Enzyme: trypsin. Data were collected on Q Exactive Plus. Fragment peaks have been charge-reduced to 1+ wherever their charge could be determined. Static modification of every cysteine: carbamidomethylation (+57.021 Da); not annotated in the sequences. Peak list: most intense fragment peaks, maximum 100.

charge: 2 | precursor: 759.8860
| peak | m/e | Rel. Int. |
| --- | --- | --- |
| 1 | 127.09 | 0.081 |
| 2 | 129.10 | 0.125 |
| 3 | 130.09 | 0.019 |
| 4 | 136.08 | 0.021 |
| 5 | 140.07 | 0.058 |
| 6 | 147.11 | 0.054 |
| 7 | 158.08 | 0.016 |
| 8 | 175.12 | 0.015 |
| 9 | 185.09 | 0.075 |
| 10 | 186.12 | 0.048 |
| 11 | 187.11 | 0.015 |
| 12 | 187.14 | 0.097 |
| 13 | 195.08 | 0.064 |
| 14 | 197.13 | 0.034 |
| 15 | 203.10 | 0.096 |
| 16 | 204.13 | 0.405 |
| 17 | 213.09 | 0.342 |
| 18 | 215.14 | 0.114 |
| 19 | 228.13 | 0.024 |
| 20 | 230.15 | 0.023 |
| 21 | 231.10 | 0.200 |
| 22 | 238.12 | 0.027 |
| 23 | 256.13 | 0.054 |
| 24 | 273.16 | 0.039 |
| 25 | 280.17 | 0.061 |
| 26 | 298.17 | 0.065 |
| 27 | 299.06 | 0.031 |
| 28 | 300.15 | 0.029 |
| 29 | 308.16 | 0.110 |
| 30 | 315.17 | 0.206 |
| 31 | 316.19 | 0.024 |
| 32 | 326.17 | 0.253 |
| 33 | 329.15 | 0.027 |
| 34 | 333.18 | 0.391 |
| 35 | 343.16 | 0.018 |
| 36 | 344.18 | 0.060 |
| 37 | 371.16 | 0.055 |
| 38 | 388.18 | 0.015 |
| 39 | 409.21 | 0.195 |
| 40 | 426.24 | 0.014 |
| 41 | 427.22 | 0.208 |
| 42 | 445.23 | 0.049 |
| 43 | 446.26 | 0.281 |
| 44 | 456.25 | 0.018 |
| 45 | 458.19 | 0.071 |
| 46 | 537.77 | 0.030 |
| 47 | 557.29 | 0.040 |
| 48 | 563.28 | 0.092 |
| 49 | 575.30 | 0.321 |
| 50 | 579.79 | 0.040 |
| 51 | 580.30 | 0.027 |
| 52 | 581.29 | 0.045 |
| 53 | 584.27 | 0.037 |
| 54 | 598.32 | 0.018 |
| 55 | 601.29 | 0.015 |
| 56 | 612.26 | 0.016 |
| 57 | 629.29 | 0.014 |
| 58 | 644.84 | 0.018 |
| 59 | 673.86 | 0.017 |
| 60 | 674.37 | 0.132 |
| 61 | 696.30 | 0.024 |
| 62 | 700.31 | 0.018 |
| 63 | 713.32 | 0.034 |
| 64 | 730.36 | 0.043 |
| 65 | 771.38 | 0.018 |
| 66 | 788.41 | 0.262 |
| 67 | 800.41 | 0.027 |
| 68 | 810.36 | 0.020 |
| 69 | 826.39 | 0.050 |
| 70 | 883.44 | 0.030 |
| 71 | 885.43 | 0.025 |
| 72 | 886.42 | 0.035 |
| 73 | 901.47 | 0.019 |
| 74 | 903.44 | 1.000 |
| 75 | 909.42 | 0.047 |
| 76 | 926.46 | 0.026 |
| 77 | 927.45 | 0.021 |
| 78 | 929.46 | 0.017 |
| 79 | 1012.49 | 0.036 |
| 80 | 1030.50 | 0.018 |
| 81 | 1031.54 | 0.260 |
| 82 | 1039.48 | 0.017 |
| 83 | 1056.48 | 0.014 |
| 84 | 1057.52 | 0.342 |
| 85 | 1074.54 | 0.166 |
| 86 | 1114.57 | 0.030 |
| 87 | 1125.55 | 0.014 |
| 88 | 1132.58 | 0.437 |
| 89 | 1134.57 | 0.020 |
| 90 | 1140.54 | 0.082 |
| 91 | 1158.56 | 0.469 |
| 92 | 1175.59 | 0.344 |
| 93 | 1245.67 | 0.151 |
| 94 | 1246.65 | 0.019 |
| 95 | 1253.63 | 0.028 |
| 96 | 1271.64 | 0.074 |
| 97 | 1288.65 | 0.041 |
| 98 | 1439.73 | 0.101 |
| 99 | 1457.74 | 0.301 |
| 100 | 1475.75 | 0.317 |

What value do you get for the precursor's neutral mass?
Take the m/z, subtract 1.00728, multiply what remains by 2, and you get 1517.757 Da.

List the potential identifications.
ETITK(+43.01)DNVEIEGK
Match confidence: probable, 90%

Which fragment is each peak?
129.10 y(1)-H2O; 130.09 y(1)-NH3; 147.11 y(1); 186.12 y(2)-H2O; 187.11 y(2)-NH3; 187.14 int. TI-CO; 197.13 int. TI-H2O; 203.10 a(2); 204.13 y(2); 213.09 b(2)-H2O; 215.14 int. TI; 231.10 b(2); 273.16 int. TK(+43.01); 300.15 int. IEG; 315.17 y(3)-H2O; 316.19 a(3); 326.17 b(3)-H2O; 329.15 int. DNV; 333.18 y(3); 343.16 int. NVE; 344.18 b(3); 388.18 int. TK(+43.01)D; 427.22 b(4)-H2O; 445.23 b(4); 446.26 y(4); 456.25 int. NVEI; 458.19 int. DNVE; 537.77 y(9)++; 557.29 y(5)-H2O; 575.30 y(5); 579.79 y(10)-NH3++; 598.32 b(5)-H2O; 644.84 y(11)++; 674.37 y(6); 771.38 y(7)-NH3; 788.41 y(7); 885.43 y(8)-H2O; 886.42 y(8)-NH3; 903.44 y(8); 926.46 b(8)-H2O; 927.45 b(8)-NH3; 1056.48 b(9)-NH3; 1057.52 y(9)-NH3; 1074.54 y(9); 1158.56 y(10)-NH3; 1175.59 y(10); 1271.64 y(11)-NH3

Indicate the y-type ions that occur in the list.
y1, y2, y3, y4, y5, y6, y7, y8, y9, y10 and y11.

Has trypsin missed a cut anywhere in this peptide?
Count: 0.